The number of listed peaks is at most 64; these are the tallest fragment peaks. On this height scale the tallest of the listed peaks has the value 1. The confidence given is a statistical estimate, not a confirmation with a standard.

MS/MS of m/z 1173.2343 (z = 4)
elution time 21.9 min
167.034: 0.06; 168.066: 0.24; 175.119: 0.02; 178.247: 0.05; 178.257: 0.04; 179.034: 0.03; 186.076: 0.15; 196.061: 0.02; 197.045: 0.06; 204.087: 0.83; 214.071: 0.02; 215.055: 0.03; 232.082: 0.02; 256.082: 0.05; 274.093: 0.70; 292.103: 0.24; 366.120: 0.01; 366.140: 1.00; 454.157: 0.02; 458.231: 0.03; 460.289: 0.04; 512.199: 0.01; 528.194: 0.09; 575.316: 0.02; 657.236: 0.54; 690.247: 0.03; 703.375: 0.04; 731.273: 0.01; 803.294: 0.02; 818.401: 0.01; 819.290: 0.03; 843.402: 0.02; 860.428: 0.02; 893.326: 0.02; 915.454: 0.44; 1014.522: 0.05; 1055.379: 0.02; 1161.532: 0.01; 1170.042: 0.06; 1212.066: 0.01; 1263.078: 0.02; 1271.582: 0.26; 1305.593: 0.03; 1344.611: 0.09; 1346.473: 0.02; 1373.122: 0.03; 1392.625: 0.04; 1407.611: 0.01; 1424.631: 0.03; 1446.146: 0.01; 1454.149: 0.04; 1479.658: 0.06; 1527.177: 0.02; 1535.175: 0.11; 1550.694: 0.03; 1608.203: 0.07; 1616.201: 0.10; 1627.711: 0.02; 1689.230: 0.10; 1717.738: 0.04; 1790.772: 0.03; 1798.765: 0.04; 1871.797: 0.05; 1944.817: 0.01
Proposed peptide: GLTFQQN[Glycan:HexNAc4Hex5Fuc1NeuAc2]ASSMC[Carbamidomethyl]VPDQDTAIR (prob. 90%)
Modifications: an N-glycan of composition HexNAc4Hex5Fuc1NeuAc2 on N7 and carbamidomethylation on C12; Theoretical neutral mass: 4688.8985 Da; Mass error: +2.0 ppm; Observed mass: 4688.908 Da
Fragment matches:
167.034: 0.06 (?); 168.066: 0.24 (HexNAc-2H2O oxonium); 175.119: 0.02 (y1); 178.247: 0.05 (?); 178.257: 0.04 (?); 179.034: 0.03 (?); 186.076: 0.15 (HexNAc-H2O oxonium); 196.061: 0.02 (?); 197.045: 0.06 (?); 204.087: 0.83 (HexNAc oxonium); 214.071: 0.02 (?); 215.055: 0.03 (?); 232.082: 0.02 (?); 256.082: 0.05 (?); 274.093: 0.70 (NeuAc-H2O oxonium); 292.103: 0.24 (NeuAc oxonium); 366.120: 0.01 (?); 366.140: 1.00 (HexHexNAc oxonium); 454.157: 0.02 (?); 458.231: 0.03 (y8^2); 460.289: 0.04 (y4); 512.199: 0.01 (HexHexNAcFuc oxonium); 528.194: 0.09 (Hex2HexNAc oxonium); 575.316: 0.02 (y5); 657.236: 0.54 (HexHexNAcNeuAc oxonium); 690.247: 0.03 (?); 703.375: 0.04 (y6); 731.273: 0.01 (?); 803.294: 0.02 (?); 818.401: 0.01 (y7); 819.290: 0.03 (?); 843.402: 0.02 (b8-NH3); 860.428: 0.02 (b8); 893.326: 0.02 (?); 915.454: 0.44 (y8); 1014.522: 0.05 (y9); 1055.379: 0.02 (?); 1161.532: 0.01 (?); 1170.042: 0.06 (Y0^2); 1212.066: 0.01 (?); 1263.078: 0.02 (?); 1271.582: 0.26 (Y1^2); 1305.593: 0.03 (y11); 1344.611: 0.09 (Y1+Fuc^2); 1346.473: 0.02 (?); 1373.122: 0.03 (Y2^2); 1392.625: 0.04 (y12); 1407.611: 0.01 (b13-NH3); 1424.631: 0.03 (b13); 1446.146: 0.01 (Y2+Fuc^2); 1454.149: 0.04 (Y3^2); 1479.658: 0.06 (y13); 1527.177: 0.02 (?); 1535.175: 0.11 (Y4^2); 1550.694: 0.03 (y14); 1608.203: 0.07 (?); 1616.201: 0.10 (Y5^2); 1627.711: 0.02 (?); 1689.230: 0.10 (?); 1717.738: 0.04 (?); 1790.772: 0.03 (?); 1798.765: 0.04 (?); 1871.797: 0.05 (?); 1944.817: 0.01 (?)

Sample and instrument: Biological source: Homo sapiens. Protein digestion was performed with trypsin. Setup: Orbitrap Fusion Lumos, HCD.